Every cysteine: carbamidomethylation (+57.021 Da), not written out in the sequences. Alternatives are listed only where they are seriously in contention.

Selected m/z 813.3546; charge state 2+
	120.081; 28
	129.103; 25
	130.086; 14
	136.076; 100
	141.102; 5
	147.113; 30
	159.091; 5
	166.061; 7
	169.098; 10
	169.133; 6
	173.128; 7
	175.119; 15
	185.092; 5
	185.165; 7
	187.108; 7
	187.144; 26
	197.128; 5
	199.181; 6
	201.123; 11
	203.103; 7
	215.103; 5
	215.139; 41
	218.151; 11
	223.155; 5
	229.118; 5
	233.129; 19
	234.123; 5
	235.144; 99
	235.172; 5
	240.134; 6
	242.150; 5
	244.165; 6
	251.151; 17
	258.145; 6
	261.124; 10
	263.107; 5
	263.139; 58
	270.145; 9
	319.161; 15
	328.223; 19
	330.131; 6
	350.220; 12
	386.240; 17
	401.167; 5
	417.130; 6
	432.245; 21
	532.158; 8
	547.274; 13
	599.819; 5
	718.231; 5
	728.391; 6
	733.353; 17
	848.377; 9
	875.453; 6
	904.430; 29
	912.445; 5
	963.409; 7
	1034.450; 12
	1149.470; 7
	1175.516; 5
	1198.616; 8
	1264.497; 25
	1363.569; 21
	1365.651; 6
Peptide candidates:
1. VYVDDADDWDLGDK - secure, 99%
Explained intensity: 55% | Backbone bonds with an ion: 11 of 13 | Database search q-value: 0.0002
Matched peaks:
129.103: y1-18
130.086: y1-17
136.076: imm. Y
147.113: y1
159.091: imm. W
187.108: int VD-28
201.123: int DL-28
215.103: int VD
229.118: int DL
235.144: a2
263.139: b2
319.161: y3
330.131: int VDD
401.167: int VDDA
432.245: y4
547.274: y5
733.353: y6
848.377: y7
963.409: y8
1034.450: y9
1149.470: y10
1264.497: y11
1363.569: y12

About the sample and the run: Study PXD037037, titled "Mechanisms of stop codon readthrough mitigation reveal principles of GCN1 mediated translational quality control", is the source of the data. The study covers Caenorhabditis elegans and Homo sapiens. Protease for the digest: trypsin. Acquisition details: instrument Q Exactive HF, fragmentation HCD.